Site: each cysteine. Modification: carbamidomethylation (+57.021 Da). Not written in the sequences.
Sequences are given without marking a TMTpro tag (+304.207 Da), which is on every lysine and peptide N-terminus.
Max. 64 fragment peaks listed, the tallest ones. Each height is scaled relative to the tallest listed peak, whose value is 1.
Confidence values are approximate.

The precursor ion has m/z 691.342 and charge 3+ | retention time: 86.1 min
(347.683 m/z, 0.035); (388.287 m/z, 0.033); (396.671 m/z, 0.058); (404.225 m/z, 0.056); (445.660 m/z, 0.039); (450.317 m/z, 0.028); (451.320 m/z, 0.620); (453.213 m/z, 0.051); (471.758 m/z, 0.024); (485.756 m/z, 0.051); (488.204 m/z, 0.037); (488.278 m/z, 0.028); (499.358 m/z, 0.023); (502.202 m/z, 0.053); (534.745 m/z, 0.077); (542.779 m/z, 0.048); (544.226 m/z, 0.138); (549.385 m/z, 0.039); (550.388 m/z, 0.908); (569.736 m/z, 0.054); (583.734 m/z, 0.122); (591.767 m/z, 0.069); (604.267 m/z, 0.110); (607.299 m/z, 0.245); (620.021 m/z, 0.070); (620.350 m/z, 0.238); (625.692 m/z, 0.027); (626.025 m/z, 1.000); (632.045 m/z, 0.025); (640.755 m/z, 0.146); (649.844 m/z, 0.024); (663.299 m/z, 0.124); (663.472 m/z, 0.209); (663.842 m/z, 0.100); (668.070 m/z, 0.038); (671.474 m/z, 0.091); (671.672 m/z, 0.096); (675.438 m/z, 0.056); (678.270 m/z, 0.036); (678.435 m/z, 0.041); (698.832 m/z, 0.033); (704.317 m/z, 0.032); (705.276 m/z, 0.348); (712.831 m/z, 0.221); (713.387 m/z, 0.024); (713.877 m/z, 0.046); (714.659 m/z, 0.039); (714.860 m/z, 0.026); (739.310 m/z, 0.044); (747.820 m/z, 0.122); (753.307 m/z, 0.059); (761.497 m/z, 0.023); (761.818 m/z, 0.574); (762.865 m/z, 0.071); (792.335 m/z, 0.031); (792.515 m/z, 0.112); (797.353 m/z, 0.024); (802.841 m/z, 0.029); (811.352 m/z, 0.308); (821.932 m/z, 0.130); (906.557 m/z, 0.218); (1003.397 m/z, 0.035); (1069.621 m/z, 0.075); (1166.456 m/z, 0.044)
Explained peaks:
451.320: y1
550.388: y2
663.472: y3
792.515: y4
906.557: y5
1069.621: y6
445.660: b4++
1003.397: b5
502.202: b5++
1166.456: b6
583.734: b6++
640.755: b7++
705.276: b8++
761.818: b9++
811.352: b10++
488.278: b2-H3PO4
792.335: b4-H3PO4
396.671: b4-H3PO4++
453.213: b5-H3PO4++
534.745: b6-H3PO4++
591.767: b7-H3PO4++
712.831: b9-H3PO4++
753.307: b9-NH3++
802.841: b10-NH3++
Best hit: NS[Phospho]S[Phospho]HLYNEIVK 99%
Modifications: phosphorylation on S2 and phosphorylation on S3; Chemical formula: C73[13C]14H142N18[15N]4O31P2; Bond coverage: 7 of 10; Organism: Plasmodium falciparum; Measured neutral mass: 2071.004 Da

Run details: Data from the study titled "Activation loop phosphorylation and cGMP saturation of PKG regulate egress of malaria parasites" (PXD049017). This one is from Plasmodium falciparum 3D7. The peptides come from proteins digested with trypsin. Mass spectrometer: Orbitrap Eclipse. Fragmentation method: CID.